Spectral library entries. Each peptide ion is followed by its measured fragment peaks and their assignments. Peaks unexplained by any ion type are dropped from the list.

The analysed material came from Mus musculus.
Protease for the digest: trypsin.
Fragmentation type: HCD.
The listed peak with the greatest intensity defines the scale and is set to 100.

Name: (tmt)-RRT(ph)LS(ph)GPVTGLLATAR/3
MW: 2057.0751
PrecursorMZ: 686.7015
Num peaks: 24
112.088 6 R-NH3 immonium
155.082 5 GP internal
158.093 7 y1-NH3
175.119 35 y1
229.130 6 y2-NH3
230.171 35 cleaved tag
271.690 9 b2++
313.209 20 b3-H3PO4++
330.178 6 y3-NH3
418.242 8 y4
453.249 9 b5-H3PO4++
481.761 6 b6-H3PO4++
531.328 14 y5
627.386 100 y6-NH3
654.047 18 parent-H3PO4+++
658.856 6 b10-H3PO4++
701.436 16 y7
715.397 5 b11-H3PO4++
802.479 27 y8
901.543 5 y9
998.603 12 y10
1055.625 14 y11
1124.646 11 y12-H3PO4
1237.734 7 y13-H3PO4
Confidence in the match: 0.99

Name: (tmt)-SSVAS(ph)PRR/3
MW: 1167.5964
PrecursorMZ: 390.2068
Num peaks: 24
112.088 14 R-NH3 immonium
157.109 3 y1-H2O
158.093 4 y1-NH3
175.120 37 y1
206.127 5 y3-NH3++
214.641 27 y3++
230.171 11 cleaved tag
249.151 4 y4-H3PO4++
254.162 6 PR internal
284.670 5 y5-H3PO4++
289.208 3 a1
314.194 3 y2-NH3
317.203 12 b1
357.548 100 parent-H3PO4+++
376.240 13 a2
377.721 7 y7-H3PO4++
386.224 9 b2-H2O
404.235 53 b2
411.248 4 y3-NH3
475.309 11 a3
503.305 20 b3
568.333 7 y5-H3PO4
574.342 4 b4
643.363 6 b5-H3PO4
Confidence in the match: 0.99

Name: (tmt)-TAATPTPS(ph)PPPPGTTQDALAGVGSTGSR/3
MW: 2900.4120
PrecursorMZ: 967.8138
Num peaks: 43
167.118 7 PP-CO internal
171.113 4 TP-CO internal
175.119 8 y1
181.098 5 TP-H2O internal
195.113 8 PP internal
199.108 5 TP internal
230.171 14 cleaved tag
319.173 5 y3
331.219 13 b1
402.256 21 b2
445.299 5 a3
473.294 48 b3
507.254 4 y5
546.346 11 a4
556.331 24 b4-H2O
564.276 19 y6
574.341 100 b4
663.342 5 y7
720.365 22 y8
744.446 15 a6
754.432 21 b6-H2O
772.442 70 b6
791.403 18 y9
836.420 24 y18++
836.922 38 y18++ isotope
884.946 9 y19++
885.450 12 y19++ isotope
904.487 12 y10
938.519 20 b8-H3PO4
975.525 37 y11
1035.568 4 b9-H3PO4
1090.553 10 y12
1319.660 6 y14
1477.732 7 y16
1557.760 4 y17-NH3
1574.781 27 y17
1653.813 5 y18-H2O
1654.816 9 y18-NH3
1671.835 23 y18
1672.836 30 y18 isotope
1751.860 5 y19-NH3
1768.889 25 y19
1769.891 38 y19 isotope
Confidence in the match: 0.98

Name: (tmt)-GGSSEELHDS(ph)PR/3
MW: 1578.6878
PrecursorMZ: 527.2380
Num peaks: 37
102.056 37 E immonium
110.072 100 H immonium
112.088 9 R-NH3 immonium
158.093 7 y1-NH3
175.120 31 y1
230.171 13 cleaved tag
251.151 5 LH internal
253.094 10 HD internal
254.162 4 y2-H2O
255.146 9 y2-NH3
272.172 76 y2
287.193 4 b1
297.144 14 y5-H3PO4++
341.193 9 y3-H3PO4
344.214 6 b2
346.132 5 y5++
403.252 5 a3
413.236 3 b3-H2O
420.092 3 HDS(ph) internal
431.247 13 b3
456.221 30 y4-H3PO4
490.283 10 a4
500.268 14 b4-H2O
518.279 22 b4
571.271 5 b9++
593.280 23 y5-H3PO4
605.784 3 b10-H3PO4++
619.327 19 a5
629.311 2 b5-H2O
647.322 46 b5
706.365 9 y6-H3PO4
748.369 24 a6
758.352 3 b6-H2O
776.365 53 b6
835.404 3 y7-H3PO4
861.453 6 a7
889.447 17 b7
Confidence in the match: 0.99